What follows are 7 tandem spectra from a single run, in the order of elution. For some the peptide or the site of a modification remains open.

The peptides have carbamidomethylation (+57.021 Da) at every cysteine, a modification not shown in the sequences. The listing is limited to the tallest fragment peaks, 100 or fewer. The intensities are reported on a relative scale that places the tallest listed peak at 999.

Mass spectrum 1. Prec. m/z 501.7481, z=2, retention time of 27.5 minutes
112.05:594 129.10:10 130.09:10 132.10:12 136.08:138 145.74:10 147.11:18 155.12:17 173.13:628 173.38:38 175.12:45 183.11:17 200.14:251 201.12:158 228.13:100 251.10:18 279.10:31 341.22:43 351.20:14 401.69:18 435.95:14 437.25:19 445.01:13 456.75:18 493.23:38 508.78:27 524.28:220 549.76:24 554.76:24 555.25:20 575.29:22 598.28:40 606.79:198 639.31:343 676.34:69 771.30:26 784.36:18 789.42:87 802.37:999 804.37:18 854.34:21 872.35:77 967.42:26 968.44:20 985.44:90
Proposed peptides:
  SLYDSYVR [99%]
Chemical formula: C45H67N11O15 | Theoretical neutral mass: 1001.4818 Da | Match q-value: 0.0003 | Protein match: Type I restriction enzyme EcoKI subunit R (FEAC_25670, A0A0D8FR45) | Position in protein: 1032-1039 | Observed mass: 1001.482 Da | Order not fixed by the main ion series: S1-L2, Y6-V7
What each peak is: 136.08 is Imm-Y; 173.13 is a2; 175.12 is y1; 183.11 is b2-18; 201.12 is b2; 251.10 is SY internal; 279.10 is YD internal; 401.69 is y6^2; 437.25 is y3; 524.28 is y4; 639.31 is y5; 784.36 is y6-18; 802.37 is y6

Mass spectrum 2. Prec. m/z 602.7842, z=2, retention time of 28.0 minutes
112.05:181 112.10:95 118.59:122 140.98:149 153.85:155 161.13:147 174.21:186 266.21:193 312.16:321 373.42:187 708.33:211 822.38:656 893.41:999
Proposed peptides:
  DPVANADFAER [90%]
Chemical formula: C51H77N15O19 | Theoretical neutral mass: 1203.5520 Da | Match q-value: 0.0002 | Protein match: Alanine dehydrogenase (ala, A0A0D8FUM8) | Position in protein: 153-163 | Observed mass: 1203.554 Da | Order not fixed by the main ion series: D1-V3, A6-R11
What each peak is: 312.16 is b3; 708.33 is y6; 822.38 is y7; 893.41 is y8

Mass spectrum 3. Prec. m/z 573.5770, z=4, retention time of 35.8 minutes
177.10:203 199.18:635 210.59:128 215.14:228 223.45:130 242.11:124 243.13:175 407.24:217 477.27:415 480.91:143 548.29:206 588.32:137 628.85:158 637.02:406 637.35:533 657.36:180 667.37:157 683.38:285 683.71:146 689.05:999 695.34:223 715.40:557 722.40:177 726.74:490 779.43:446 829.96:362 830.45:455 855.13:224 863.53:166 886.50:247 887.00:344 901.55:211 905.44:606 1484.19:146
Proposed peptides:
  LIGVHLTGAPSGWTSAKDVILR [90%]
Chemical formula: C104H171N29O29 | Theoretical neutral mass: 2290.2798 Da | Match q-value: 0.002 | Protein match: aconitate hydratase (acoA3, A0A0D8FRU2) | Position in protein: 201-222 | Observed mass: 2290.279 Da | Order not fixed by the main ion series: G3-V4, G8-A9, P10-T14, S15-R22
What each peak is: 199.18 is a2; 215.14 is LT internal; 477.27 is y13^3; 637.02 is y18^3; 637.35 is y18^3 M+1; 689.05 is y20^3; 715.40 is y13^2; 726.74 is y21^3; 779.43 is y15^2; 829.96 is y16^2; 830.45 is b17-17^2; 886.50 is y17^2; 887.00 is y17^2 M+1; 901.55 is y8

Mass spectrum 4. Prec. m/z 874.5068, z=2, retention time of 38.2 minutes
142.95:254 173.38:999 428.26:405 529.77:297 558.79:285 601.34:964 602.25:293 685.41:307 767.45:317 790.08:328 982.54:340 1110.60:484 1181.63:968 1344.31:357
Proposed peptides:
  LGVALIAQSQPEIPGVR [90%]
Chemical formula: C78H134N22O23 | Theoretical neutral mass: 1746.9992 Da | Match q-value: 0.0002 | Protein match: Vegetative protein 296 (sufC2, A0A0D8FY49) | Position in protein: 80-96 | Observed mass: 1746.999 Da | Order not fixed by the main ion series: L1-I6, S9-Q10, P11-I13, P14-R17
What each peak is: 428.26 is y4; 767.45 is y7; 982.54 is y9; 1110.60 is y10; 1181.63 is y11

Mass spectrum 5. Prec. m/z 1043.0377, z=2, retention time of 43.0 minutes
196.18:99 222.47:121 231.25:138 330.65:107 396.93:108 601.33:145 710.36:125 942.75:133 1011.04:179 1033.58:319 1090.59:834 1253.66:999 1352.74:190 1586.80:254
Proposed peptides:
  LINSASM(+15.99)VYGPLLDSLYGR [90%]
Chemical formula: C93H149N23O29S | Theoretical neutral mass: 2084.0612 Da | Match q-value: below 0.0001 | Protein match: Hydroxyacylglutathione hydrolase (gloB1, A0A0D8FVL8) | Position in protein: 105-123 | Observed mass: 2084.061 Da | Order not fixed by the main ion series: L1-A5, S6-M7, P11-L13, D14-R19
What each peak is: 710.36 is y6; 1033.58 is y9; 1090.59 is y10; 1253.66 is y11; 1352.74 is y12; 1586.80 is y14

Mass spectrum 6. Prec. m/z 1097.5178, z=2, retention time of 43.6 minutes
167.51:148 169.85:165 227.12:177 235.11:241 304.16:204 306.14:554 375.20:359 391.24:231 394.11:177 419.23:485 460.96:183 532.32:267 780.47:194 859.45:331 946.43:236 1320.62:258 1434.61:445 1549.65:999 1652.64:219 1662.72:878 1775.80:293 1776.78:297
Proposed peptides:
  SFALLLDDTDEDGAAWVAER [90%]
Chemical formula: C96H144N24O35 | Theoretical neutral mass: 2193.0226 Da | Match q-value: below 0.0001 | Protein match: Putative diguanylate cyclase YcdT (ycdT2, A0A0D8FUG7) | Position in protein: 169-188 | Observed mass: 2193.021 Da | Order not fixed by the main ion series: S1-F2, D8-D12, G13-V17, E19-R20
What each peak is: 235.11 is b2; 304.16 is y2; 306.14 is b3; 375.20 is y3; 419.23 is b4; 532.32 is b5; 859.45 is y8; 1434.61 is y13; 1549.65 is y14; 1662.72 is y15; 1775.80 is y16

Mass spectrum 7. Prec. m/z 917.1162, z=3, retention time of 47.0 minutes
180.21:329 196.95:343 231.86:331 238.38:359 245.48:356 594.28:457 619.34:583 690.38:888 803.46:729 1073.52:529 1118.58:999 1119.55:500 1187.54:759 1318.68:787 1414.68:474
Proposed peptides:
  VQVADAGDM(+15.99)GINPFSIDEAIATIETR [60%]
  another sequence or form [40%]
Observed mass: 2748.327 Da
What each peak is: 619.34 is y5; 690.38 is y6; 803.46 is y7; 1118.58 is y10; 1187.54 is b12; 1318.68 is y12

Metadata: Taxonomy: Ferrimicrobium acidiphilum DSM 19497. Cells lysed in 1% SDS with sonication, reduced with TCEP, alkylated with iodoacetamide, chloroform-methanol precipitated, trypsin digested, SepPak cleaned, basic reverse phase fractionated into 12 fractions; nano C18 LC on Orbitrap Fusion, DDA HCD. Recorded for this sample: strain: DSM 19497; material: cells. The proteins underwent trypsin digestion. Mass spectrometer Orbitrap Fusion, fragmentation HCD.